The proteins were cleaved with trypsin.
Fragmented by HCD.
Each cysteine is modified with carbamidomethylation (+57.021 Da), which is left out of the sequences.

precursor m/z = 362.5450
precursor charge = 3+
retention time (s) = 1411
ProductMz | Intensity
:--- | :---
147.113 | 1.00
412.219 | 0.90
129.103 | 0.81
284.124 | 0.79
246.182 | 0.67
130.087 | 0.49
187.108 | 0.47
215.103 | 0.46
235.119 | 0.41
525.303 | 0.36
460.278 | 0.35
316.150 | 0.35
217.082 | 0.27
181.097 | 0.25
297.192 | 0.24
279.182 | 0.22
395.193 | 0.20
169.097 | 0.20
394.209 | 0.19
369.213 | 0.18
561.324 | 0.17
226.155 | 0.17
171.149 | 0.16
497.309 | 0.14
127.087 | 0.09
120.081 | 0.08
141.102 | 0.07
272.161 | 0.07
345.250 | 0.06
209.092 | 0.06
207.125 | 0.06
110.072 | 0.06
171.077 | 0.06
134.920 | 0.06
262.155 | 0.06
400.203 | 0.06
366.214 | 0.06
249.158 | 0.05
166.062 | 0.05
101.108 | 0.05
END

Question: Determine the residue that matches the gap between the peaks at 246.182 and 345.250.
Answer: With a residue mass of 99.068, valine (V) matches the gap of 99.068.

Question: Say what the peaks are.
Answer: [(147.113, "y1 +K"), (246.182, "y2 +V"), (345.250, "y3 +V"), (460.278, "y4 +D"), (561.324, "y5 +T"), (226.155, "b2 +KP"), (297.192, "b3 +A"), (412.219, "b4 +D"), (525.303, "b5 +I"), (129.103, "y1-H2O"), (130.087, "y1-NH3"), (272.161, "y5-H2O(2+)"), (279.182, "b3-H2O"), (394.209, "b4-H2O"), (395.193, "b4-NH3"), (101.108, "a1"), (497.309, "a5"), (141.102, "internal-PA-CO"), (169.097, "internal-PA"), (187.108, "internal-DV-CO"), (215.103, "internal-DV"), (217.082, "internal-TD"), (284.124, "internal-PAD"), (316.150, "internal-TDV")]

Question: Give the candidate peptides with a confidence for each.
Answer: KPADITDVVK [99%]